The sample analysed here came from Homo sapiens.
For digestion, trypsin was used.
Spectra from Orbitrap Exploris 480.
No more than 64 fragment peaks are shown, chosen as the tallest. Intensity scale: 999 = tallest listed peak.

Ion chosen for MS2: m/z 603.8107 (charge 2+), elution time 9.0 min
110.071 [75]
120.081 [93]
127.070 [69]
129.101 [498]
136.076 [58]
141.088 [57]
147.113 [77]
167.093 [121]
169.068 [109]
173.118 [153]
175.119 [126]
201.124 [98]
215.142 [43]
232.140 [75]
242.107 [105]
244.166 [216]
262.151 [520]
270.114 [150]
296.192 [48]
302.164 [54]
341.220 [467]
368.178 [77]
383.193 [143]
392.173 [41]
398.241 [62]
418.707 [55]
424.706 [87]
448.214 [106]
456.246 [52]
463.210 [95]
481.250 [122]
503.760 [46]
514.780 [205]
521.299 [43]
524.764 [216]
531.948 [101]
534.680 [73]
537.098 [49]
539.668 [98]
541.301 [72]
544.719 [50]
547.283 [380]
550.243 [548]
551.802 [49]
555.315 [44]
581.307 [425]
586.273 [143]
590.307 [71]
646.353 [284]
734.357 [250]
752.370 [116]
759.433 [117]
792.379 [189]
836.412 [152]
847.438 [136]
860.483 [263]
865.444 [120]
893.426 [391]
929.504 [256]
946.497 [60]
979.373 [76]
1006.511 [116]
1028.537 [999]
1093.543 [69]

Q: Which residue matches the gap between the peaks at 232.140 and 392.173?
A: Gap of 160.033 observed, consistent with residue mass 160.031 for cysteine (C) with carbamidomethylation.

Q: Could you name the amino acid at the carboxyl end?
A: Arginine [R].

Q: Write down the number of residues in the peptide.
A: 10 residues.

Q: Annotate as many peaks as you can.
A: y1 at 175.119 | b2 at 201.124 | y2 at 232.140 | b3-H2O at 296.192 | y3 at 392.173 | y4 at 463.210 | y8++ at 503.760 | y5 at 550.243 | y6 at 792.379 | y7 at 893.426 | y8 at 1006.511 | y9 at 1093.543

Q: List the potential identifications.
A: LSITK[+114.0317]SAC[+57.0215]GR, probability 90%